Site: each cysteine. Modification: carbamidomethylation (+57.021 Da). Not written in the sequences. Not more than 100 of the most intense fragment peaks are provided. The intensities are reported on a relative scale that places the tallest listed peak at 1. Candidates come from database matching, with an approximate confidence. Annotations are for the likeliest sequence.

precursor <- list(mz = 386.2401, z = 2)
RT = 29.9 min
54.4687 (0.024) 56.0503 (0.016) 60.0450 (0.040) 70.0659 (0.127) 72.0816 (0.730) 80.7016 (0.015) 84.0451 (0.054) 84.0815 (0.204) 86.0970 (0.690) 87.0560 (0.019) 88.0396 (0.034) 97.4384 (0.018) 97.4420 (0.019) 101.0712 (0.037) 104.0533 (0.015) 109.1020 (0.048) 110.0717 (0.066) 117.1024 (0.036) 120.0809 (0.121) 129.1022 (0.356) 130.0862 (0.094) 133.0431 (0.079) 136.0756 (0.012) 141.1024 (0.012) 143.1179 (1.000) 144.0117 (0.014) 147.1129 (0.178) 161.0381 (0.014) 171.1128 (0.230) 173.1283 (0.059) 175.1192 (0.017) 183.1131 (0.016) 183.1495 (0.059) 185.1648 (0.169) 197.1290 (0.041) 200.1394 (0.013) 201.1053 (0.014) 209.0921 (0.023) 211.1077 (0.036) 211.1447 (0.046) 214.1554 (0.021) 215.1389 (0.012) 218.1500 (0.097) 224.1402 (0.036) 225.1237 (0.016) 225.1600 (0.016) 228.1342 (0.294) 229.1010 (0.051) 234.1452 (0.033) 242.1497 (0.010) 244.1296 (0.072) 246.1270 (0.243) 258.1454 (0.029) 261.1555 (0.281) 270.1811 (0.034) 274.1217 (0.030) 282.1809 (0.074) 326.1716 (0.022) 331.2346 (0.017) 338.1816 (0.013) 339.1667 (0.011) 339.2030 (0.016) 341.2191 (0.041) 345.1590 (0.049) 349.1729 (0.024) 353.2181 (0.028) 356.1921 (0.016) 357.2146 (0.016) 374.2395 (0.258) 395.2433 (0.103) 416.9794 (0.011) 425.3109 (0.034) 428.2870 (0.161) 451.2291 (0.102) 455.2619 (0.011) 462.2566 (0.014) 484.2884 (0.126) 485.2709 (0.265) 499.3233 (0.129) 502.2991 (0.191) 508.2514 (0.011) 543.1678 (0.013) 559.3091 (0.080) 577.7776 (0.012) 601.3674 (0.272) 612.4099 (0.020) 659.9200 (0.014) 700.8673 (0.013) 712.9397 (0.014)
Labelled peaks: y1 (147.1129) | y2 (261.1555) | y3 (374.2395) | y4 (502.2991) | y5 (601.3674) | b2 (171.1128) | b3 (270.1811) | y1-H2O (129.1022) | y1-NH3 (130.0862) | y2-NH3 (244.1296) | y3-NH3 (357.2146) | y4-H2O (484.2884) | y4-NH3 (485.2709) | a2 (143.1179) | int(VQ-CO) (200.1394) | int(QI-CO) (214.1554) | int(VQ) (228.1342) | int(QI) (242.1497) | int(LVQ) (341.2191) | int(QIN) (356.1921) | int(VQIN) (455.2619) | immonium V (72.0816) | immonium Q-NH3 (84.0451) | immonium K-NH3 (84.0815) | immonium L/I (86.0970) | immonium N (87.0560) | immonium Q (101.0712)
What it could be:
1. GLVQINK, near certain, 98%
Mods: none; Calculated mass: 770.4650 Da; Precursor neutral mass: 770.466 Da; Stretches of unproven order: G1-L2

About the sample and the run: Source organism: Schistosoma mansoni. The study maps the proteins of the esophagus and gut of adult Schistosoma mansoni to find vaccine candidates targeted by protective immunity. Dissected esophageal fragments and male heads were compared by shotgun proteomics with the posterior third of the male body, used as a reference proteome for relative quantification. Recorded for this sample: material: esophageal fragment; time: adult, 45 days after mouse infection. The proteins underwent trypsin digestion.